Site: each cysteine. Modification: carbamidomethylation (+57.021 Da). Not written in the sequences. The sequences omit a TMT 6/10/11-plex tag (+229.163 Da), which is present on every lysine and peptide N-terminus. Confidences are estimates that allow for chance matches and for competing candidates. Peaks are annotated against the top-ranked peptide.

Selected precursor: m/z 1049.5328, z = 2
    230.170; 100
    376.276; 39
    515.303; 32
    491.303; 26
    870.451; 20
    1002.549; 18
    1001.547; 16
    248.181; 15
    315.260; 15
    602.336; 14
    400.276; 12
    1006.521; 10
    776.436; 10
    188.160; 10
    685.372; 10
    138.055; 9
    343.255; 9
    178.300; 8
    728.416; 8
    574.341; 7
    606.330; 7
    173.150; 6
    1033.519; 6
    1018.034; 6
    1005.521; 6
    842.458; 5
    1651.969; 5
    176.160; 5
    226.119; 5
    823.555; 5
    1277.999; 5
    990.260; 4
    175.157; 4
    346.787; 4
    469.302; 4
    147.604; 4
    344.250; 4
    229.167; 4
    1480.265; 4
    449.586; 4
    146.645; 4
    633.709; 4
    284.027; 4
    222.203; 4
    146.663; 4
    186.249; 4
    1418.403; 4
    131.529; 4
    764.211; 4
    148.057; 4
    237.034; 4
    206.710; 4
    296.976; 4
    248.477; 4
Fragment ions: y1 (376.276) | y2 (491.303) | y3 (606.330) | y5 (776.436) | y7 (1001.547) | b1 (343.255) | b2 (400.276) | b3 (515.303) | b4 (602.336) | b5-CH4SO (685.372) | b7-CH4SO (870.451) | b8-CH4SO (1033.519) | a1 (315.260) | a4 (574.341) | cleaved tag (230.170) | y7 isotope (1002.549)
Shortlist:
1. LGDSM[+15.9949]ANYPQGLDDK - 99%
Modifications: oxidation on M5; Elemental formula: C84[13C]8H146N20[15N]2O31S; Calculated monoisotopic mass: 2097.0454 Da; From protein: Neuritin (Nrn1, Q8CFV4); Location: 45-59; Observed mass: 2097.051 Da

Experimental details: This one is from Mus musculus. Conditions of this sample: material: spinal cord, Triton X-100 insoluble fraction; extract: 0.5% Triton X-100 insoluble fraction. The peptides result from digestion with trypsin. The data come from Orbitrap Fusion Lumos.